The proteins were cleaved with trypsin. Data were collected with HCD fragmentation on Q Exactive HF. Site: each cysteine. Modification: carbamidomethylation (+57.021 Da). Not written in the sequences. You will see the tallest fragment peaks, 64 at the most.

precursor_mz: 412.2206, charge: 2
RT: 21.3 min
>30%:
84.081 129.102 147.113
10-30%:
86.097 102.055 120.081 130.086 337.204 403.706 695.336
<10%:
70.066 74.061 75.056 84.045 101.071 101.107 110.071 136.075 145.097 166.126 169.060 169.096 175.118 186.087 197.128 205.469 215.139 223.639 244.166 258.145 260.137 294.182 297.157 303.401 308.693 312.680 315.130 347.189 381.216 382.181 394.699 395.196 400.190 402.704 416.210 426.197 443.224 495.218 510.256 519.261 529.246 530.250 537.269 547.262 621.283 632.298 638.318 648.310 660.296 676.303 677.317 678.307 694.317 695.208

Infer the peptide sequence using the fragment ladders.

The neutral mass is 822.427 Da for the 2+ precursor at m/z 412.2206.

Reading from the C-terminal end, the y series starts at water plus a proton (19.018):
y1 147.113: +128.095 = K
y2 294.182: +147.069 = F
y3 381.216: +87.034 = S
y4 510.256: +129.040 = E
y5 638.318: +128.062 = Q
y6 695.336: +57.018 = G
What remains between the final y ion and the whole peptide (MH+)? 128.10 = K

b series, read from the N-terminus, starting from a proton (1.007):
b? 443.224: +442.217 = an unassigned stretch
b? 530.250: +87.026 = S
b? 677.317: +147.067 = F
Remaining mass between the last b ion and MH+ - H2O: 128.11 = K

Matched peptide: KGQESFK. Calculated mass: 822.424 Da.

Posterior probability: 0.99
Peaks accounted for:
immonium E-H2O: 84.045
immonium K-NH3: 84.081
immonium Q: 101.071
a1: 101.107
immonium E: 102.055
immonium F: 120.081
y1-H2O: 129.102
y1-NH3: 130.086
y1: 147.113
b2-NH3: 169.096
y2: 294.182
b3-NH3: 297.157
int GQE: 315.130
y3: 381.216
precursor-NH3²⁺: 403.706
b4-NH3: 426.197
b4: 443.224
y4: 510.256
b5: 530.250
y5-NH3: 621.283
y5: 638.318
b6-NH3: 660.296
b6: 677.317
y6-NH3: 678.307
y6: 695.336